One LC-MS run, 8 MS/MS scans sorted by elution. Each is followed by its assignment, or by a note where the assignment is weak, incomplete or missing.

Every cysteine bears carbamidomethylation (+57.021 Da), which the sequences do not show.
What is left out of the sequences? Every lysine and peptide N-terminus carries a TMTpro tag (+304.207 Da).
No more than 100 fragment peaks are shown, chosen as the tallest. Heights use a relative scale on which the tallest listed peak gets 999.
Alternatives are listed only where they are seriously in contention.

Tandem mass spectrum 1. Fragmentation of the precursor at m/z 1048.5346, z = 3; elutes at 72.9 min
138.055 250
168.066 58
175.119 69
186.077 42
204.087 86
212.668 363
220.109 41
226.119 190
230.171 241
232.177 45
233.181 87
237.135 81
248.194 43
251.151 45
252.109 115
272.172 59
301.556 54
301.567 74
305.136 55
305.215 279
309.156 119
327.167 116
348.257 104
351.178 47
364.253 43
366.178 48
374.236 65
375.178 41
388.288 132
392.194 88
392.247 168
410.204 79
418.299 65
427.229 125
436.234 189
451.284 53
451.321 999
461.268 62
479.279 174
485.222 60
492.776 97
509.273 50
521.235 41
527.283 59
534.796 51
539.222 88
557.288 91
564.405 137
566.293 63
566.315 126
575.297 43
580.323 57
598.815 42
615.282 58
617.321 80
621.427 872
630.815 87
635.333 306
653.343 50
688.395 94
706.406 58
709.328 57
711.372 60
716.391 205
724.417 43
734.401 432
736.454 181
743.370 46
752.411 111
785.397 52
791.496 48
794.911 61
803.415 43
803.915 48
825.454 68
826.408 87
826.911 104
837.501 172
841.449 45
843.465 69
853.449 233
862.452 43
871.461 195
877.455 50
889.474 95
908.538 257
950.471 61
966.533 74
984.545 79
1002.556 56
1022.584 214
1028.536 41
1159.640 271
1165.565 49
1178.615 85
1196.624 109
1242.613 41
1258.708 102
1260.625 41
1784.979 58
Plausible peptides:
1. SSSS(ph)VHLM(ox)EPQTTVVHNATDGIK picked at isotope +1 (prob. 95%)
Formula: C118[13C]14H219N32[15N]4O47PS
Backbone bonds with an ion: 15 of 22
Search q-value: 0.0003
Labelled peaks: int(PQ) (226.119), int(VH) (237.135), int(HL) (251.151), int(HN) (252.109), whole tag (305.215), int(PQT-H2O) (309.156), int(PQT) (327.167), int(VHN) (351.178), a1 (364.253), b1 (392.247), b6-H3PO4^2+ (436.234), a2 (451.284), y1 (451.321), b2-H2O (461.268), b2 (479.279), b6^2+ (485.222), b7-H3PO4^2+ (492.776), int(PQTTV) (527.283), y2 (564.405), b8-H3PO4^2+ (566.293), b3 (566.315), y8^2+ (580.323), b8^2+ (615.282), y3 (621.427), b9-H3PO4^2+ (630.815), b4-H3PO4 (635.333), b5-H3PO4 (734.401), y4 (736.454), b11-H3PO4^2+ (743.370), y5 (837.501), b6-H3PO4 (871.461), y6 (908.538), b7-H3PO4 (984.545), y7 (1022.584), y8 (1159.640), b8-CH4SO (1165.565), y9 (1258.708), b9-H3PO4 (1260.625), y14 (1784.979)

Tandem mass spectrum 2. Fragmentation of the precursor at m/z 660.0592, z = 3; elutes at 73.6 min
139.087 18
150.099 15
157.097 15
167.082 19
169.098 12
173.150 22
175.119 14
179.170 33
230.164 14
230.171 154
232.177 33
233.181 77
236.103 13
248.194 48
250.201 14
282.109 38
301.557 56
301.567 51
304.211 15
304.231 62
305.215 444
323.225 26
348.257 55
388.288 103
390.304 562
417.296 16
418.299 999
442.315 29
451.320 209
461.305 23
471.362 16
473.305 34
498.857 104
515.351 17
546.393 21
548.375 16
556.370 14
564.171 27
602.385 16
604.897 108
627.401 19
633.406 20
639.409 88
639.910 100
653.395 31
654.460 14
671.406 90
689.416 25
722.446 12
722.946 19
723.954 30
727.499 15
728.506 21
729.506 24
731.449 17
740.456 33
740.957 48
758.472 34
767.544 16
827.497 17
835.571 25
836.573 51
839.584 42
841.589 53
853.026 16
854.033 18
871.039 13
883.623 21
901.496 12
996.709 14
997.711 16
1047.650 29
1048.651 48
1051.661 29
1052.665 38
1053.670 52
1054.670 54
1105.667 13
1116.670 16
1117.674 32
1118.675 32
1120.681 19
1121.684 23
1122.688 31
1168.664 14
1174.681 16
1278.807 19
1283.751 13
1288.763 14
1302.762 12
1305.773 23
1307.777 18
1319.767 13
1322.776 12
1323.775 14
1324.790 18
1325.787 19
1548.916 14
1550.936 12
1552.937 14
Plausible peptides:
1. IPSS(ph)PDLKK picked at isotope +1 (prob. 95%)
Formula: C68[13C]21H153N14[15N]6O26P
Backbone bonds with an ion: 8 of 8
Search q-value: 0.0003
Labelled peaks: whole tag (305.215), a1 (390.304), b1 (418.299), y2^2+ (442.315), y1 (451.320), y3^2+ (498.857), b2 (515.351), int(LK) (546.393), y4^2+ (556.370), int(PSS(ph)PD) (564.171), b3 (602.385), y5^2+ (604.897), y6-H3PO4^2+ (639.409), y6-H3PO4^2+ M+1 (639.910), b4-H3PO4 (671.406), y8-H3PO4^2+ (731.449), int(PDLK) (758.472), y2 (883.623), y3 (996.709), y3 M+1 (997.711)

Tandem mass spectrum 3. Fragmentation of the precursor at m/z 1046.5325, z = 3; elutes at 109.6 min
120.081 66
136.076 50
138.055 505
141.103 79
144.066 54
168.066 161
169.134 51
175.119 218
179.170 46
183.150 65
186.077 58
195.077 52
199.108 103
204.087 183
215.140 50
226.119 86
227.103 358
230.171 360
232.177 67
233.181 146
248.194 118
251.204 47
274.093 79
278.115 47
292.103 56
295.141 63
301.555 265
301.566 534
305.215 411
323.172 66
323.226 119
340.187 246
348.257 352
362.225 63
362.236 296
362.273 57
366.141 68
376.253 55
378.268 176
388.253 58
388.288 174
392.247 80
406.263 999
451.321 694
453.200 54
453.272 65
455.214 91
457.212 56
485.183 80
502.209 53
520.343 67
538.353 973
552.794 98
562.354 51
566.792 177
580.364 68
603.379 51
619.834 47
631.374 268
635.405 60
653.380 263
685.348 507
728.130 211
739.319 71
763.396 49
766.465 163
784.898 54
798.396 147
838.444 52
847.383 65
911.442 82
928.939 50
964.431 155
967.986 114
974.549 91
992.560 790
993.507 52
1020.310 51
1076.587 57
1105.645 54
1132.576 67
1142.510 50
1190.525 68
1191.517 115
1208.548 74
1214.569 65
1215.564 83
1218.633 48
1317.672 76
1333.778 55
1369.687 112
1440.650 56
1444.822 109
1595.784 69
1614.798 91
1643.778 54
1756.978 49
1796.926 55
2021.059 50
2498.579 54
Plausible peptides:
1. TPQ(deam)PCS(ph)RPASPEPELLPELDSK (prob. 90%)
Formula: C121[13C]14H220N29[15N]4O47PS
Backbone bonds with an ion: 8 of 21
Labelled peaks: whole tag (305.215), int(PEL) (340.187), a1 (378.268), b1 (406.263), y1 (451.321), int(PEPE) (453.200), int(PELL) (453.272), int(PELD) (455.214), y2-H2O (520.343), y2 (538.353), y3 (653.380), b10-H3PO4^2+ (685.348), y4 (766.465), b12-H3PO4^2+ (798.396), b12^2+ (847.383), b14-H3PO4^2+ (911.442), b15-H3PO4^2+ (967.986), y6-H2O (974.549), y6 (992.560), y7 (1105.645), y21-H3PO4^2+ (1317.672), b10-H3PO4 (1369.687), y10 (1444.822), b12-H3PO4 (1595.784)

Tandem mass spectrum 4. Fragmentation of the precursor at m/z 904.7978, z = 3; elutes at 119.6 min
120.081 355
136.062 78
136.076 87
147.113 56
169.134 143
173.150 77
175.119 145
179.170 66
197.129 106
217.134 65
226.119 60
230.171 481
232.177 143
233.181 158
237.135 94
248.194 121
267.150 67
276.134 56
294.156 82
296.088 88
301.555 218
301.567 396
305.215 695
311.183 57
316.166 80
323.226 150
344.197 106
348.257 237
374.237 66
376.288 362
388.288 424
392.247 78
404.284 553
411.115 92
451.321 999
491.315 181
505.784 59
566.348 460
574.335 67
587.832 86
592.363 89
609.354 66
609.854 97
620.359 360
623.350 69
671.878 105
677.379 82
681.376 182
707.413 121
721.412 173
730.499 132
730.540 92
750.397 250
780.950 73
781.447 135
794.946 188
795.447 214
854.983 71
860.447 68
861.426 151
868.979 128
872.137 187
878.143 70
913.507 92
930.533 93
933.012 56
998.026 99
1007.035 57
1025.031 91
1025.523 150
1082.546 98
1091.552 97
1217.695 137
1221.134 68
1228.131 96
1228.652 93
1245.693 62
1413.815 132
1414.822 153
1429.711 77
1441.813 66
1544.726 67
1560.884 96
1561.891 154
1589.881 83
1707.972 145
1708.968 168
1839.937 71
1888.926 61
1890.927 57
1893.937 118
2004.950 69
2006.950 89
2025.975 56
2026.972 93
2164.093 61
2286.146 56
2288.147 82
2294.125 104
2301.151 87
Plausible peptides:
1. VSEGPRPFAPVFFQS(ph)DDK picked at isotope +1 (prob. 99%)
Formula: C109[13C]14H186N25[15N]4O37P
Backbone bonds with an ion: 13 of 17
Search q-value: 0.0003
Labelled peaks: imm F (120.081), whole tag (305.215), int(GPR) (311.183), int(PFA) (316.166), int(PVF) (344.197), a1 (376.288), b1 (404.284), y1 (451.321), b2 (491.315), b7-NH3^2+ (505.784), y2 (566.348), b8^2+ (587.832), a3 (592.363), b3 (620.359), b9^2+ (623.350), b10^2+ (671.878), b4 (677.379), y3 (681.376), b11^2+ (721.412), y4-H3PO4 (750.397), b12^2+ (794.946), b12^2+ M+1 (795.447), b6-NH3 (913.507), b6 (930.533), y6-H3PO4 (1025.523), a9 (1217.695), b9 (1245.693), a11 (1413.815), a11 M+1 (1414.822), b11 (1441.813)

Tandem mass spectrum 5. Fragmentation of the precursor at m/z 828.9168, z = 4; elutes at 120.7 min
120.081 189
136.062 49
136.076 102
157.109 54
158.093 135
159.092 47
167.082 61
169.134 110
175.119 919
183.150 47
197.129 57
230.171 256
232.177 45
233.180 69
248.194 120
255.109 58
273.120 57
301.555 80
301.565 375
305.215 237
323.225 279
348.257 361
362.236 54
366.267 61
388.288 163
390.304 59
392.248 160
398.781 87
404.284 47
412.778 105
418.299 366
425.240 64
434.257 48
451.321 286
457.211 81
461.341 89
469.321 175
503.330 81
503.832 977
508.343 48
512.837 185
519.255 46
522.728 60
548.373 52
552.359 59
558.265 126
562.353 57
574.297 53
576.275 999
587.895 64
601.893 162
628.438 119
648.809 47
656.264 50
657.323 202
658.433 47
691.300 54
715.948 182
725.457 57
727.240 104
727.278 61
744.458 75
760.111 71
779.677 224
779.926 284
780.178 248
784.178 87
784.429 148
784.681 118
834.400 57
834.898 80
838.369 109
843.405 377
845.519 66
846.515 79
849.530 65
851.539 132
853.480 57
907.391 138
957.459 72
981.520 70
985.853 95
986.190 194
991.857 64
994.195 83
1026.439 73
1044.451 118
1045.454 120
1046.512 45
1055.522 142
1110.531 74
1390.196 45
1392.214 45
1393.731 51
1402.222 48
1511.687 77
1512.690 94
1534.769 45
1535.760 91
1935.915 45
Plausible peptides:
1. SKLS(ph)PVLDGVSELRHS(ph)FDGSAADR picked at isotope +1 (prob. 99%)
Formula: C124[13C]14H227N35[15N]4O50P2
Backbone bonds with an ion: 8 of 23
Labelled peaks: imm F (120.081), y1-H2O (157.109), y1-NH3 (158.093), int(PV-CO) (169.134), y1 (175.119), int(PV) (197.129), y2-NH3 (273.120), whole tag (305.215), b1 (392.248), b2^2+ (412.778), int(PVLD) (425.240), b3^2+ (469.321), b4-H3PO4^2+ (503.832), y5 (519.255), y10-H3PO4^2+ (522.728), b5-H3PO4^2+ (552.359), y6-H2O (558.265), y6 (576.275), b6-H3PO4^2+ (601.893), y12-H3PO4^2+ (657.323), b7-H3PO4^2+ (658.433), y7 (691.300), b8-H3PO4^2+ (715.948), b9-H3PO4^2+ (744.458), y8 (838.369), y16-H3PO4^2+ (843.405), y9-H3PO4 (907.391), y18-H3PO4^2+ (957.459), y10-H3PO4 (1044.451), y10-H3PO4 M+1 (1045.454), b23^3+ (1046.512), y20-H3PO4^2+ (1055.522)

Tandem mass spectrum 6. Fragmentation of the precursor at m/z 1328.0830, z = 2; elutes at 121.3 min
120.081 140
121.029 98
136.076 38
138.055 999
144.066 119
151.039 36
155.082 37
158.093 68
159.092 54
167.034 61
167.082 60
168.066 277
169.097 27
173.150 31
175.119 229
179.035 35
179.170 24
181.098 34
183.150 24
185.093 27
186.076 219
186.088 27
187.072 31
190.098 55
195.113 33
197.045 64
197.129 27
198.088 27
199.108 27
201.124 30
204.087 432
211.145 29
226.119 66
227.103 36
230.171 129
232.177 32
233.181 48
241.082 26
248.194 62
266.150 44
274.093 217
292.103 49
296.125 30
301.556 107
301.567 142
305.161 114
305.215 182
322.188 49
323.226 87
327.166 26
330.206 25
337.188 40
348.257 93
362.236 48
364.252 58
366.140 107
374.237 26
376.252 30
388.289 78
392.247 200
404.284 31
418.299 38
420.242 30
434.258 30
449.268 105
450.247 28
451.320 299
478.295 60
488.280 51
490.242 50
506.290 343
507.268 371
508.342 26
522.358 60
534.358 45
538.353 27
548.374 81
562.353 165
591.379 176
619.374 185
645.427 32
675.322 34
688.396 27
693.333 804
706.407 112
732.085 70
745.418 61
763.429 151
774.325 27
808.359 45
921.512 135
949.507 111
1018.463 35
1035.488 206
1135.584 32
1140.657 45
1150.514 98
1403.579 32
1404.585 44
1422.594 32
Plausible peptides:
1. SNISGWWS(ph)SDDNLDGEGGAFR picked at isotope +1 (prob. 50%)
2. SNISGWWSS(ph)DDNLDGEGGAFR picked at isotope +1 (prob. 50%)
These differ only in where the modification sits.
Labelled peaks, taking the likeliest candidate: imm F (120.081), y1-NH3 (158.093), imm W (159.092), y1 (175.119), int(GGA) (186.088), y2-NH3 (305.161), whole tag (305.215), y2 (322.188), a1 (364.252), b1 (392.247), y4 (450.247), a2 (478.295), b2-H2O (488.280), y5-NH3 (490.242), b2 (506.290), y5 (507.268), a3 (591.379), b3 (619.374), y7-H2O (675.322), b4-H2O (688.396), y7 (693.333), b4 (706.407), b5-H2O (745.418), b5 (763.429), y8 (808.359), a6 (921.512), b6 (949.507), y10-NH3 (1018.463), y10 (1035.488), b7 (1135.584), y11 (1150.514)

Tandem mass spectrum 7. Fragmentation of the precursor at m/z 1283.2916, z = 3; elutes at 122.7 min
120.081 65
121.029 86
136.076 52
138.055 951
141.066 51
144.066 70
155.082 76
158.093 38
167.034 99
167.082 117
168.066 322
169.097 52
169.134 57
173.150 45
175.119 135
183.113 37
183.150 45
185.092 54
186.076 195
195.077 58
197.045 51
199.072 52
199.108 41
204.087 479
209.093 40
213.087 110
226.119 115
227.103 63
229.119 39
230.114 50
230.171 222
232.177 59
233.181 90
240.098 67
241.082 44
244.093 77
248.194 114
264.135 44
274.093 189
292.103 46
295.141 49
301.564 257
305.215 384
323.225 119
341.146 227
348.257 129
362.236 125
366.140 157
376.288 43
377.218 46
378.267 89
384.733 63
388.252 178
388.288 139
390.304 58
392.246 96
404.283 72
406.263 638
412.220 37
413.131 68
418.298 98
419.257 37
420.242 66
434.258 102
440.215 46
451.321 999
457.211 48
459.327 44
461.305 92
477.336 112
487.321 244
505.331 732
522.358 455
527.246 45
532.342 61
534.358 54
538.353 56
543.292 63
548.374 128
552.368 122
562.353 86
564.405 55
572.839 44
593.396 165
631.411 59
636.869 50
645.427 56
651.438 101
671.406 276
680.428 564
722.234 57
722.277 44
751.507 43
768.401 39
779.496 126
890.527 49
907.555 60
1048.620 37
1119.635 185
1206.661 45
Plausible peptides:
1. TVPS(ph)PPIS(ph)PQALVEGENDEQSSPDQVSAAK picked at isotope +2 (prob. 80%)
Labelled peaks: int(SAA) (230.114), whole tag (305.215), int(PDQ) (341.146), a1 (378.267), b1 (406.263), int(PDQV) (440.215), y1 (451.321), a2 (477.336), b2-H2O (487.321), b2 (505.331), y2 (522.358), int(PDQVS) (527.246), y3 (593.396), b4-H3PO4 (671.406), y4 (680.428), y5 (779.496), y6-NH3 (890.527), y6 (907.555), y8 (1119.635), y9 (1206.661)

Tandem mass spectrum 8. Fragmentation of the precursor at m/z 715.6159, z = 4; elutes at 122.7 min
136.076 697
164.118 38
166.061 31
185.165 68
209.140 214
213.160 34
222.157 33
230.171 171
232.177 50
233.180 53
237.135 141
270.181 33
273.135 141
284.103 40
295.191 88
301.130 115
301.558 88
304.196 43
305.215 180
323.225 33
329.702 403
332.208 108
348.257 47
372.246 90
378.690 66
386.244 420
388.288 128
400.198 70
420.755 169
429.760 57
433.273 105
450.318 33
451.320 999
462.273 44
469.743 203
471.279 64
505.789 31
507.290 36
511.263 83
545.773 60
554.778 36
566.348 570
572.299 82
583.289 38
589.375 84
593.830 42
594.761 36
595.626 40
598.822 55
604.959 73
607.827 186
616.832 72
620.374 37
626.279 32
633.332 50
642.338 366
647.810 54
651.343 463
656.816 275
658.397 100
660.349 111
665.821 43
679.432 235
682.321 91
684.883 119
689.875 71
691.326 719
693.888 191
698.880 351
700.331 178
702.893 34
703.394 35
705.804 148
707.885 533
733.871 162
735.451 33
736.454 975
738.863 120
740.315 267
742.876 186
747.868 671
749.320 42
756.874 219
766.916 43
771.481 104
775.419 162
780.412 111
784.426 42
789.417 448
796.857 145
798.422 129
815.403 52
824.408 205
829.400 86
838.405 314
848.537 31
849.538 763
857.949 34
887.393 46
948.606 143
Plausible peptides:
1. QRS(ph)LS(ph)TSGESLYHVLGLDK picked at isotope +1 (prob. 50%)
2. QRS(ph)LST(ph)SGESLYHVLGLDK picked at isotope +1 (prob. 20%)
3. QRS(ph)LSTS(ph)GESLYHVLGLDK picked at isotope +1 (prob. 20%)
4. QRS(ph)LSTSGES(ph)LYHVLGLDK picked at isotope +1 (prob. 10%)
These differ only in where the modification sits.
Labelled peaks, taking the likeliest candidate: imm Y (136.076), int(VL-CO) (185.165), int(HV-CO) (209.140), int(VL) (213.160), int(HV) (237.135), int(VLG) (270.181), int(YH-CO) (273.135), b2^2+ (295.191), int(YH) (301.130), whole tag (305.215), b3-H3PO4^2+ (329.702), b3^2+ (378.690), b4-H3PO4^2+ (386.244), int(YHV) (400.198), b1 (433.273), y1 (451.320), b5-H3PO4^2+ (469.743), y2 (566.348), b2 (589.375), b9-H3PO4^2+ (656.816), b3-H3PO4 (658.397), y3 (679.432), b10-H3PO4^2+ (700.331), b9^2+ (705.804), y4 (736.454), b10-H2O^2+ (740.315), b10^2+ (749.320), b11-H3PO4^2+ (756.874), b4-H3PO4 (771.481), b11-H2O^2+ (796.857), b12-H3PO4^2+ (838.405), y5 (849.538), b12^2+ (887.393), y6 (948.606)

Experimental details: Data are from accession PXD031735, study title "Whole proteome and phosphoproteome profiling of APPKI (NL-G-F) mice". The sample under study is from Mus musculus. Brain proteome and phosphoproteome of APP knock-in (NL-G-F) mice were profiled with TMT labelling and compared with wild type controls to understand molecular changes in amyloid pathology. The sample: material: brain. Enzyme used for proteolysis: trypsin. Instrument = Q Exactive HF; fragmentation = HCD.